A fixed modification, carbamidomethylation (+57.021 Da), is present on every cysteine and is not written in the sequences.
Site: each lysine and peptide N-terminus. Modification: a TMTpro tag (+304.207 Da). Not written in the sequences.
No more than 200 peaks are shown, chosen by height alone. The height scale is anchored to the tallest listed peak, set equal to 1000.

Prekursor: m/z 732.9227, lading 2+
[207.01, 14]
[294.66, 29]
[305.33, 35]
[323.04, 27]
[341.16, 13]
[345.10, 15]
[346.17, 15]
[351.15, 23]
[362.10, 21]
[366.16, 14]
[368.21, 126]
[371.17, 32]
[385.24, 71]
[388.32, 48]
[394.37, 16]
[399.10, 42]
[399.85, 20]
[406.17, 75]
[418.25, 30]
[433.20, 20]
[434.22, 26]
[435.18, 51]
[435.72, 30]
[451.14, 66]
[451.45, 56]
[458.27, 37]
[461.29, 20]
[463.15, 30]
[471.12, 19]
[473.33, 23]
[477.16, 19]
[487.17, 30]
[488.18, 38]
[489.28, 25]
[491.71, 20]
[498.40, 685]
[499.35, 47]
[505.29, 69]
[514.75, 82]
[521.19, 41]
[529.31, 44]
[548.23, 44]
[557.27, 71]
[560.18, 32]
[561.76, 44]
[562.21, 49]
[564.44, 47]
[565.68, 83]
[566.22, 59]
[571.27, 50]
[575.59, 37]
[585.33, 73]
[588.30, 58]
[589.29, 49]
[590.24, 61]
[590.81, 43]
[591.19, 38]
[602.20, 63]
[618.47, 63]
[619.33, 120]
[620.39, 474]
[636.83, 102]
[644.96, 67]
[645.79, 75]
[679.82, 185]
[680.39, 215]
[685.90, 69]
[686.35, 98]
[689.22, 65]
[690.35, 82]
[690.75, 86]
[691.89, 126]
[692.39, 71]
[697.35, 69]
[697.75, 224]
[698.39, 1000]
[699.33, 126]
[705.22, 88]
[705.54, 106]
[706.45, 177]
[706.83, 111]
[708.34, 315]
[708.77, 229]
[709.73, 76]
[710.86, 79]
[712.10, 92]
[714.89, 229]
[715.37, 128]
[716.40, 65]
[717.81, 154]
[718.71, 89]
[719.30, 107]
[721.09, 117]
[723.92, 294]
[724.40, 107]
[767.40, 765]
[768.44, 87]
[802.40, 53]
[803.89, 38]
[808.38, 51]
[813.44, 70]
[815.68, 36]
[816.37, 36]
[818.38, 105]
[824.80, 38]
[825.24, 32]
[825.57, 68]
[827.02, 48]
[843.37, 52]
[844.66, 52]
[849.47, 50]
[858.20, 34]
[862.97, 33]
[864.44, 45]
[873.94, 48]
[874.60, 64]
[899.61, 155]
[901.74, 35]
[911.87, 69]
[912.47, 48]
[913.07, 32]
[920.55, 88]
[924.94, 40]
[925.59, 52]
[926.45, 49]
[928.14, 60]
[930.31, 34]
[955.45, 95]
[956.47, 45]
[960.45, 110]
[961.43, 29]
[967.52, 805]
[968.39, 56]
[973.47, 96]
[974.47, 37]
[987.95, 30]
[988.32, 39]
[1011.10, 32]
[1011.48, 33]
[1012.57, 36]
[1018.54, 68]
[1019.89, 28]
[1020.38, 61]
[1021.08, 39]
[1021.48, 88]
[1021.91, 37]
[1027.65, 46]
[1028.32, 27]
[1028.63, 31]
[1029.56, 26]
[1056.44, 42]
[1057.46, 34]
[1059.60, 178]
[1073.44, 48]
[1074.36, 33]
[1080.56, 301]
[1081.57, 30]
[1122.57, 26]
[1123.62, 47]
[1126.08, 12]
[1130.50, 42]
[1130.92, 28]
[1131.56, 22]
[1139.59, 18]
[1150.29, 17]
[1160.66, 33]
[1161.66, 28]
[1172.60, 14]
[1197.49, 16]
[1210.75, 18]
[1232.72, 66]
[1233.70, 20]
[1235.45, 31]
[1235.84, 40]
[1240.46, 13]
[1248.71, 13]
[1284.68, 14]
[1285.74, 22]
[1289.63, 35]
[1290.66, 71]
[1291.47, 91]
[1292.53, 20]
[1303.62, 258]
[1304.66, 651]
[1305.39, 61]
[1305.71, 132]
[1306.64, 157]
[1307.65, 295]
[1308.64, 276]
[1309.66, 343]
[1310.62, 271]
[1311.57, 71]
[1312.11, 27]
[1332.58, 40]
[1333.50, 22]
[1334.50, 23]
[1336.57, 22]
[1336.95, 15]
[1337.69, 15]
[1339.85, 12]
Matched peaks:
698.39 → y6
967.52 → b6
767.40 → b4
498.40 → y4
1080.56 → b7
723.92 → parent-H2O^2+
680.39 → y6-H2O
1059.60 → y9
368.21 → y3-NH3
699.33 → y6 iso1
960.45 → y8
768.44 → b4 iso1
406.17 → b1
385.24 → y3
1290.66 → b9
813.44 → y7
505.29 → b2
968.39 → b6 iso1
499.35 → y4 iso1
1081.57 → b7 iso1
961.43 → y8 iso1
Proposed sequence: TVFDAELPIR
ID confidence: firm, 99%
Could also be: none in contention
PTMs: only the fixed ones; Monoisotopic mass: 1463.8309 Da; Error: -0.0 ppm; Cleavages seen: 7 of 9; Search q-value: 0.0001; Organism: Streptomyces formicae

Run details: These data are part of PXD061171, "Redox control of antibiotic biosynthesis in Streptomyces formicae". Sample: Streptomyces formicae. Experimental condition: material: whole-cell biomass; medium: SFM agar; time: 5 days growth. Digest: trypsin. Fragmentation: CID; instrument: Orbitrap Eclipse. The fragment scans are low resolution (about ±0.5 m/z).